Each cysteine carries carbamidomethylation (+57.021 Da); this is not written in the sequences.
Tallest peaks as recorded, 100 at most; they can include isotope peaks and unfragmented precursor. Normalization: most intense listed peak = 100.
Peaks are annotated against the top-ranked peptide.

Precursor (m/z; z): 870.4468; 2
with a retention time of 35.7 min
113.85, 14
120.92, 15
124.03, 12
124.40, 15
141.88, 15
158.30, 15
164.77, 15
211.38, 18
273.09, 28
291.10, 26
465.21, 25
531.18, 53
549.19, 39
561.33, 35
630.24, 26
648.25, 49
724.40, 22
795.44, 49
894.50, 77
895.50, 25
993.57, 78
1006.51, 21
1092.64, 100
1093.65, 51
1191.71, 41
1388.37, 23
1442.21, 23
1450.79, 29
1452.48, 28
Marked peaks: 561.33 y5, 724.40 y6, 795.44 y7, 894.50 y8, 993.57 y9, 1092.64 y10, 1191.71 y11, 291.10 b2, 549.19 b4, 648.25 b5, 273.09 b2-18, 531.18 b4-18, 630.24 b5-18, 895.50 y8 M+1, 1093.65 y10 M+1
ID: [+42.0106]-TM[+15.9949]EEVVVVAYGTQKK
Confidence: 0.90
Close rivals: -
PTMs: acetylation on the N-terminus and oxidation on M2
Molecular formula: C76H126N18O26S
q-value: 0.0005
Observed mass: 1738.879 Da
Order not shown by the fragments: T1-M2, G11-K15

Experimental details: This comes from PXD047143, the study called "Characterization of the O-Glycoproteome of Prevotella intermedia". The specimen is from Prevotella intermedia ATCC 25611 = DSM 20706. Sample details: strain: ATCC 25611. Proteins were proteolysed with trypsin. Measured on Orbitrap Fusion Lumos.